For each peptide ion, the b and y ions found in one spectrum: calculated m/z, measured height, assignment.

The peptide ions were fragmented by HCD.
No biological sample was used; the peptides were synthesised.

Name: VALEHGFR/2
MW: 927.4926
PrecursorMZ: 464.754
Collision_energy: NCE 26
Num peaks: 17
171.113 45 b2
175.119 6 y1
258.638 22 y4(2+)
284.197 13 b3
322.187 2 y2
323.159 11 y5(2+)
379.209 26 y3
379.701 84 y6(2+)
413.239 5 b4
415.219 100 y7(2+)
516.268 59 y4
550.298 5 b5
607.320 2 b6
645.310 50 y5
754.388 1 b7
758.394 62 y6
829.432 23 y7

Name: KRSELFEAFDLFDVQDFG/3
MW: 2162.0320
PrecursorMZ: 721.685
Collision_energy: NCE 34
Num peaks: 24
223.108 82 y2
285.203 3 b2
307.685 1 b5(2+)
338.135 9 y3
381.219 3 b6(2+)
445.740 9 b7(2+)
466.193 4 y4
481.259 15 b8(2+)
501.278 7 b4
554.793 10 b9(2+)
612.306 70 b10(2+)
614.362 11 b5
668.848 45 b11(2+)
742.383 15 b12(2+)
761.430 11 b6
799.896 100 b13(2+)
849.430 16 b14(2+)
890.473 16 b7
913.460 5 b15(2+)
961.510 11 b8
970.973 23 b16(2+)
1108.579 7 b9
1223.605 11 b10
1336.690 2 b11

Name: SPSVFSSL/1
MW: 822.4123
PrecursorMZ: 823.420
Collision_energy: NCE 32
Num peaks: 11
132.102 4 y1
185.092 83 b2
219.134 28 y2
272.124 100 b3
306.166 13 y3
371.193 65 b4
453.234 11 y4
518.261 37 b5
605.293 9 b6
692.325 2 b7
736.388 4 y7

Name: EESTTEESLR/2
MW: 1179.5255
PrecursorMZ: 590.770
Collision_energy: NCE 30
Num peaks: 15
175.119 16 y1
259.092 28 b2
288.203 8 y2
346.124 3 b3
367.688 6 y6(2+)
375.235 34 y3
418.211 4 y7(2+)
461.727 2 y8(2+)
504.278 54 y4
633.320 79 y5
734.368 92 y6
835.416 36 y7
922.448 100 y8
1006.421 1 b9
1051.490 3 y9

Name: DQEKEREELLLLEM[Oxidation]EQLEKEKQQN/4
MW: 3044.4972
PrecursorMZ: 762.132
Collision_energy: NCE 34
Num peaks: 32
133.061 92 y1
244.093 100 b2
261.119 22 y2
373.135 18 b3
387.709 5 y6(2+)
389.178 8 y3
393.691 3 b6(2+)
458.212 6 b7(2+)
501.230 3 b4
517.273 17 y4
522.733 27 b8(2+)
572.801 4 y9(2+)
579.275 39 b9(2+)
630.273 5 b5
635.817 77 b10(2+)
637.323 10 y10(2+)
646.315 16 y5
692.359 69 b11(2+)
710.840 9 y11(2+)
748.901 22 b12(2+)
774.410 27 y6
813.423 22 b13(2+)
831.904 12 y13(2+)
886.449 14 b21(3+)
886.940 5 b14(2+)
888.446 10 y14(2+)
903.453 16 y7
951.462 5 b15(2+)
1016.537 10 y8
1044.459 8 b8
1157.543 9 b9
1270.627 9 b10

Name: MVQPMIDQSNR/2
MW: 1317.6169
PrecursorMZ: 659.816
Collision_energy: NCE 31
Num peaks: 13
175.119 2 y1
231.116 13 b2
289.162 1 y2
359.175 13 b3
376.194 3 y3
480.732 12 y8(2+)
504.252 13 y4
619.279 17 y5
732.363 9 y6
863.404 8 y7
943.438 4 b8
960.457 100 y8
1088.515 8 y9

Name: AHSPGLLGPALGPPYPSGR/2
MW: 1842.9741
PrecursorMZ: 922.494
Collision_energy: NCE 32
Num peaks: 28
175.119 4 y1
209.103 100 b2
296.135 88 b3
416.225 22 y4
450.210 4 b5
536.301 2 b12(2+)
556.298 3 y11(2+)
563.294 11 b6
641.351 2 y13(2+)
676.378 15 b7
733.399 5 b8
773.394 23 y7
774.930 20 y16(2+)
818.446 5 y17(2+)
830.416 40 y8
886.976 2 y18(2+)
901.489 4 b10
943.500 12 y9
1014.573 5 b11
1071.595 3 b12
1111.589 40 y11
1168.611 81 y12
1281.695 34 y13
1394.779 7 y14
1428.763 2 b15
1451.801 7 y15
1548.853 76 y16
1635.885 24 y17

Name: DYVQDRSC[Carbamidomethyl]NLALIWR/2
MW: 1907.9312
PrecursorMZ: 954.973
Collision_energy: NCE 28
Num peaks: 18
175.119 14 y1
279.098 7 b2
361.198 5 y2
378.166 3 b3
474.282 5 y3
626.275 4 b10(2+)
644.851 52 y10(2+)
661.793 4 b11(2+)
718.335 5 b12(2+)
777.353 3 b6
815.928 2 y13(2+)
897.459 100 y14(2+)
1045.561 2 y8
1132.593 8 y9
1322.579 5 b11
1435.663 6 b12
1548.748 5 b13
1734.827 5 b14

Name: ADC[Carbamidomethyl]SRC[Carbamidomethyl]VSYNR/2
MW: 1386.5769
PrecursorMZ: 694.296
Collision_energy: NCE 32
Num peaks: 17
175.119 14 y1
187.071 2 b2
289.162 3 y2
347.102 3 b3
452.225 2 y3
521.248 4 y8(2+)
539.257 10 y4
590.235 3 b5
601.264 100 y9(2+)
638.326 4 y5
658.777 1 y10(2+)
750.266 2 b6
798.356 11 y6
849.334 6 b7
936.366 5 b8
1099.430 5 b9
1213.472 8 b10

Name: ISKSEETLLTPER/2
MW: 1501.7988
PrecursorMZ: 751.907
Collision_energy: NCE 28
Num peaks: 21
175.119 13 y1
201.123 7 b2
329.218 13 b3
401.214 43 y3
416.250 16 b4
502.262 39 y4
545.293 11 b5
615.346 29 y5
651.849 96 y11(2+)
674.336 12 b6
695.365 74 y12(2+)
728.430 22 y6
775.383 7 b7
829.478 37 y7
888.467 13 b8
958.520 37 y8
1001.551 13 b9
1087.563 38 y9
1102.599 12 b10
1174.595 100 y10
1302.690 11 y11